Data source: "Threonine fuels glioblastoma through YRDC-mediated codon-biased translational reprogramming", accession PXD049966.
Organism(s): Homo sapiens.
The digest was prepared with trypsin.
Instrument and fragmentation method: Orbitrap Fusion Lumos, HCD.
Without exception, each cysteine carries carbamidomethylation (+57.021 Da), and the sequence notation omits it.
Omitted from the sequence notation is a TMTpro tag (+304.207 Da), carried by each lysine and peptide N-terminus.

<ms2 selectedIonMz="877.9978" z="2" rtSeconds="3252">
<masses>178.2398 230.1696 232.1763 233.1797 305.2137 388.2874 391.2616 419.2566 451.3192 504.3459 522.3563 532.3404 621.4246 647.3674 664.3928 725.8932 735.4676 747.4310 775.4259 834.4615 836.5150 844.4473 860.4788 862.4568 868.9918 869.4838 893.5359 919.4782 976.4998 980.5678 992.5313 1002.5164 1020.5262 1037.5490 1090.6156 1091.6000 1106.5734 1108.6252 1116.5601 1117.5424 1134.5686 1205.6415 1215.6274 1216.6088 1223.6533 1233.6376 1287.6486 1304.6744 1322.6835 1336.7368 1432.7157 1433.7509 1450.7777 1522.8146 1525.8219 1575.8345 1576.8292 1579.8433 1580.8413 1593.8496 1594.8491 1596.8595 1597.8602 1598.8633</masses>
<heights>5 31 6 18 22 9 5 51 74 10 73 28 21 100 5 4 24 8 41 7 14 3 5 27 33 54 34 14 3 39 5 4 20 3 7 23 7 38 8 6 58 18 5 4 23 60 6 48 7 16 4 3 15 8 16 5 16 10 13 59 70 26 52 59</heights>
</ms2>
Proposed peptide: NLDQSGTNVAK (prob. 99%)
Modifications: only the fixed ones; Elemental formula: C62[13C]14H129N17[15N]4O25; Explained intensity: 70%; Source protein: Apolipoprotein L2 (APOL2, Q9BQE5); Residues: 183-193; Organism: Homo sapiens; Measured neutral mass: 1753.981 Da
Ion assignments: 647.3674 = b3; 451.3192 = y1; 522.3563 = y2; 1233.6376 = b9; 1134.5686 = b8; 869.4838 = prec-NH3 2+; 419.2566 = b1; 1304.6744 = b10; 775.4259 = b4; 980.5678 = y7; 1108.6252 = y8; 893.5359 = y6; 868.9918 = prec-H2O 2+; 532.3404 = b2; 862.4568 = b5; 735.4676 = y4; 1091.6000 = y8-NH3; 1223.6533 = y9; 305.2137 = whole tag; 621.4246 = y3; 1020.5262 = b7; 1205.6415 = y9-H2O; 1336.7368 = y10; 919.4782 = b6; 836.5150 = y5; 504.3459 = a2; 1116.5601 = b8-H2O; 747.4310 = a4; 1106.5734 = a8; 834.4615 = a5; 1090.6156 = y8-H2O; 1287.6486 = b10-NH3; 1117.5424 = b8-NH3; 391.2616 = a1; 992.5313 = a7; 1215.6274 = b9-H2O; 1002.5164 = b7-H2O; 1216.6088 = b9-NH3; 844.4473 = b5-H2O